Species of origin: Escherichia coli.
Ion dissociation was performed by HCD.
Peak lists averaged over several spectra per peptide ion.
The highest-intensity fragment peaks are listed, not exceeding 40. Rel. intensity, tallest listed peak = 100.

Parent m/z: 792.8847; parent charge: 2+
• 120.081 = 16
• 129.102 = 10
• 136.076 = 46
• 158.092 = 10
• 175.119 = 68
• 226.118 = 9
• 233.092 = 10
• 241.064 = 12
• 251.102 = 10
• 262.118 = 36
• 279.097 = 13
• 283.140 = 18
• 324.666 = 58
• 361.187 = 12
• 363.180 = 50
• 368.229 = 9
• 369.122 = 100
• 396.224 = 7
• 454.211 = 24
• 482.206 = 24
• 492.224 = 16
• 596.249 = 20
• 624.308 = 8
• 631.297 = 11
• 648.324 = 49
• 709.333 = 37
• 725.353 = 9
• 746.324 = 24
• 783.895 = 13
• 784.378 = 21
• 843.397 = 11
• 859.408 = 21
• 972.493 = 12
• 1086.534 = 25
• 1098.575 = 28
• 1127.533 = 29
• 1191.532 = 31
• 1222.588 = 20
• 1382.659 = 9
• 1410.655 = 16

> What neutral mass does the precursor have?
The expression (m/z − 1.00728) × 2 evaluates to 1583.755 Da.

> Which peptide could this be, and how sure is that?
C[Pyro-carbamidomethyl]PQINLIDREGMR
P(correct): 0.99

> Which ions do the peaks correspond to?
{"175.12": "y1", "363.18": "y3", "492.22": "y4", "648.32": "y5", "241.06": "b2", "369.12": "b3", "482.21": "b4", "596.25": "b5", "709.33": "b6", "1222.59": "b10", "1410.66": "b12", "158.09": "y1-17", "631.30": "y5-17", "746.32": "y6-17", "859.41": "y7-17", "972.49": "y8-17", "1086.53": "y9-17", "454.21": "a4", "1382.66": "a12", "226.12": "int PQ"}